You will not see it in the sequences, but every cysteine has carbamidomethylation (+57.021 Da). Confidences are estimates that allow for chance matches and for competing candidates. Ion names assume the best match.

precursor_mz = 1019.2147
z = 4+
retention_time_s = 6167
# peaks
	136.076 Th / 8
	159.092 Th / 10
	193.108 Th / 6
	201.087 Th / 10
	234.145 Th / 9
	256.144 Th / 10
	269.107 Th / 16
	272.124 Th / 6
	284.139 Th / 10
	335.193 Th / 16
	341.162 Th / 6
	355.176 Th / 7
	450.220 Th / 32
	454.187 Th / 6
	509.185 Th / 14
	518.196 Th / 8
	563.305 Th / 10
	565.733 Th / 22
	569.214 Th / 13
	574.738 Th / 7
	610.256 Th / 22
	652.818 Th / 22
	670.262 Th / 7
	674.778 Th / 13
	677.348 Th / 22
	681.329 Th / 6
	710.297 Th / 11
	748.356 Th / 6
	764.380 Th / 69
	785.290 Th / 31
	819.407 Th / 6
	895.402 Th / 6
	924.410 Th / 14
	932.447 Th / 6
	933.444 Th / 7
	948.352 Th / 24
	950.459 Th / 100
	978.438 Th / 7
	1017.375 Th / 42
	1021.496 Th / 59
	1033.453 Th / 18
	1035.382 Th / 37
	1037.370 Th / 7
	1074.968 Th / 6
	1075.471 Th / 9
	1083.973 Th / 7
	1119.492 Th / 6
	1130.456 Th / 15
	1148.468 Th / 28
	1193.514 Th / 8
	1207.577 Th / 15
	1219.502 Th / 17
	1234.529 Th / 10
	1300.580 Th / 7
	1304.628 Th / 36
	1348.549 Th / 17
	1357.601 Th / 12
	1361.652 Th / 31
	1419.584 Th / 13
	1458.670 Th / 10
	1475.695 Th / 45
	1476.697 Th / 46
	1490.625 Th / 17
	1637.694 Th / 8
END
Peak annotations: 950.459 = y8, 764.380 = y7, 1021.496 = y9, 1476.697 = y13 isotope, 1475.695 = y13, 1017.375 = b9-H2O, 1035.382 = b9, 1304.628 = y11, 450.220 = y4, 785.290 = b7, 1361.652 = y12, 1148.468 = b10, 948.352 = b8, 652.818 = y11 2+, 610.256 = b11 2+, 677.348 = y6, 565.733 = b10-H2O 2+, 1033.453 = b19 2+, 1219.502 = b11, 1348.549 = b12, 1490.625 = b14, 335.193 = y3, 269.107 = b2, 1207.577 = y10, 1130.456 = b10-H2O, 509.185 = b9-H2O 2+, 674.778 = b12 2+, 1419.584 = b13, 569.214 = b5, 710.297 = b13 2+, 1234.529 = b23-H2O 2+, 201.087 = int(AE), 1458.670 = y13-NH3, 563.305 = y5, 256.144 = int(PW-CO), 284.139 = int(PW), 234.145 = y2, 1075.471 = b20-NH3 2+, 136.076 = immonium Y, 1637.694 = b15, 518.196 = b9 2+, 670.262 = b6, 1083.973 = b20 2+, 574.738 = b10 2+, 355.176 = int(PWA), 933.444 = y8-H2O isotope, 1074.968 = b20-H2O 2+, 1119.492 = b21 2+, 454.187 = b4, 681.329 = y12 2+, 341.162 = int(GPW), 932.447 = y8-H2O, 272.124 = int(AEA)
Matches: {"HMNADTDYSIAEAAFNKGETAM(+15.99)TINGPWAWSNIDTSK": "almost certain, 99%"}
Elemental formula: C176H261N47O61S2; Calculated monoisotopic mass: 4072.8207 Da; Precursor error: +2.2 ppm; Cleavages seen: 28 of 36; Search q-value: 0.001; Organism: Escherichia coli; Observed mass: 4072.830 Da

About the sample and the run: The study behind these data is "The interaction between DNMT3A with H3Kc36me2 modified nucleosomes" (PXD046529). The origin of the sample is Homo sapiens. Experimental condition: material: recombinant DNMT3A1 (1-427) in complex with H3Kc36me2 nucleosomes; treatment: EDC/sulfo-NHS cross-linking; extract: gel bands above DNMT3A1 1-427, tryptic digest. The proteins were cleaved with trypsin. Instrument = Orbitrap Fusion Lumos.